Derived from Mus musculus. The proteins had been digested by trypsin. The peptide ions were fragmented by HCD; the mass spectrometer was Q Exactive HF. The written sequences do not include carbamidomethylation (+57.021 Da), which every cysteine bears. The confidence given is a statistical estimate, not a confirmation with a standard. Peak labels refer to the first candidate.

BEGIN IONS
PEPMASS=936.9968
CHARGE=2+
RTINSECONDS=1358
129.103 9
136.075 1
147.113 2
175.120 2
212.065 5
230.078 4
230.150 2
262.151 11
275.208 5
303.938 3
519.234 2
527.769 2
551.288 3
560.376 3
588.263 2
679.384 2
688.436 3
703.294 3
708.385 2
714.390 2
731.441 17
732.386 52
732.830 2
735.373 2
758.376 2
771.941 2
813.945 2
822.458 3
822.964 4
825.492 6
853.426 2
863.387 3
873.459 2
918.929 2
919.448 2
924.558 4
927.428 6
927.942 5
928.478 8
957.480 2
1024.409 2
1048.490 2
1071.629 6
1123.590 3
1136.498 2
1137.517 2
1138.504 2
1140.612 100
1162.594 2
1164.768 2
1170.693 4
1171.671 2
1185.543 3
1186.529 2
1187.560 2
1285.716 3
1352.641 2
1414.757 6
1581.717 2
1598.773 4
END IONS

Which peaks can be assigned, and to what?
m/z 147.113: y(1)
m/z 275.208: y(2)
m/z 560.376: y(5)
m/z 688.436: y(6)
m/z 825.492: y(7)
m/z 924.558: y(8)
m/z 1071.629: y(9)
m/z 1170.693: y(10)
m/z 1285.716: y(11)
m/z 1414.757: y(12)
m/z 771.941: y(13)^2
m/z 822.458: y(14)^2
m/z 230.078: b(2)
m/z 588.263: b(5)
m/z 703.294: b(6)
m/z 1048.490: b(9)
m/z 1185.543: b(10)
m/z 1598.773: b(14)
m/z 129.103: y(1)-18
m/z 813.945: y(14)-17^2
m/z 212.065: b(2)-18
m/z 928.478: precursor-17^2
m/z 822.964: y(14)^2 M+1

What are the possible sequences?
1. NDTKEDVFVHQTAIKK | very strong